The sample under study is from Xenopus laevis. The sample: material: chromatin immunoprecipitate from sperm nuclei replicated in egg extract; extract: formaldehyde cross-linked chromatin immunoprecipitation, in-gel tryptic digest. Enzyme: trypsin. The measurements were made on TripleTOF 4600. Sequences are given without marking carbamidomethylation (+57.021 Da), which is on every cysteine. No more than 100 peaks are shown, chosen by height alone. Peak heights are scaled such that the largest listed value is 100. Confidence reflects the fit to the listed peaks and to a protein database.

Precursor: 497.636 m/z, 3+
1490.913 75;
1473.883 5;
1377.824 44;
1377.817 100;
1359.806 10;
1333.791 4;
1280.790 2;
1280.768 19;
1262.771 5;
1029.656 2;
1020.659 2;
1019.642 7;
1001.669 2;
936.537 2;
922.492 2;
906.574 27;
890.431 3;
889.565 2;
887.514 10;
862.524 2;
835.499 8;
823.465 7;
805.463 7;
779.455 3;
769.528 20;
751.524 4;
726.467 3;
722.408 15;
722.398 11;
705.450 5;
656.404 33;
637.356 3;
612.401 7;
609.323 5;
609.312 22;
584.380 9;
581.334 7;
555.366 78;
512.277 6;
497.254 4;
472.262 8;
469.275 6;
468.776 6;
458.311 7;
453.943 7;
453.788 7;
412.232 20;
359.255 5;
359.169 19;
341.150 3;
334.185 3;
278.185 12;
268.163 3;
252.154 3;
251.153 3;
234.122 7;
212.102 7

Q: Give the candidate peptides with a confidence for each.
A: IPNFLHLTPVAIR (99%)

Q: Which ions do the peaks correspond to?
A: 1377.817 (y12+), 555.366 (y5+), 656.404 (y6+), 906.574 (y8+), 1280.768 (y11+), 722.408 (PNFLHL internal), 278.185 (y5++), 722.398 (b6+), 1359.806 (y12-H2O+), 835.499 (b7+), 472.262 (b4+), 1019.642 (y9+), 453.788 (y8++), 458.311 (y4+), 469.275 (b8++ isotope), 468.776 (b8++), 1262.771 (y11-H2O+), 609.323 (PNFLH internal), 251.153 (LH internal), 936.537 (b8+)

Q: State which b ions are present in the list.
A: b4, b6, b7 and b8.